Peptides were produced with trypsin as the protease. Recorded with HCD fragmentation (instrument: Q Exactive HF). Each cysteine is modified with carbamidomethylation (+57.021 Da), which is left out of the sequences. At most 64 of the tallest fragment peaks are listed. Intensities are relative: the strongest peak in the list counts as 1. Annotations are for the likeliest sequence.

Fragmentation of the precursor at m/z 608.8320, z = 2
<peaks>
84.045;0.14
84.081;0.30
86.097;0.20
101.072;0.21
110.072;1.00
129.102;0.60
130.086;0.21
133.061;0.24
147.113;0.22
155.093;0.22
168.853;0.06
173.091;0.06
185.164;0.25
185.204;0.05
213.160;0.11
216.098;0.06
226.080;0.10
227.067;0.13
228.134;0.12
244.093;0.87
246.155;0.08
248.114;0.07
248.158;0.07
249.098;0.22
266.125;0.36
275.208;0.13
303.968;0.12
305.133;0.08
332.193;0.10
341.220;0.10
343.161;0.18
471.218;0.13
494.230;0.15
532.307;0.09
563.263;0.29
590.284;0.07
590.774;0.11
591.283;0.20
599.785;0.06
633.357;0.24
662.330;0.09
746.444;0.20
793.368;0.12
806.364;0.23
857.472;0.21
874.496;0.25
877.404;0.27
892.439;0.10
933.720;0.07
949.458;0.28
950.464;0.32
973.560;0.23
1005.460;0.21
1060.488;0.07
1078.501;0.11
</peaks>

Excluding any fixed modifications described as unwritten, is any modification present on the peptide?
No, nothing to report.

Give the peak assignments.
84.05 is immonium E-H2O | 84.08 is immonium K-NH3 | 86.10 is immonium L/I | 101.07 is immonium Q | 129.10 is y1-H2O | 130.09 is y1-NH3 | 147.11 is y1 | 216.10 is a2 | 226.08 is b2-H2O | 227.07 is b2-NH3 | 244.09 is b2 | 275.21 is y2 | 341.22 is internal VQI | 343.16 is b3 | 471.22 is b4 | 532.31 is y4 | 633.36 is y5 | 746.44 is y6 | 857.47 is y7-NH3 | 874.50 is y7 | 973.56 is y8

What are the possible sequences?
DQVQITQEKK
Estimated confidence: 99%
Runners-up: none

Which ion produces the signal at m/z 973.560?
The signal at m/z 973.560 corresponds to y8, namely the last 8 residues (VQITQEKK), charge 1+.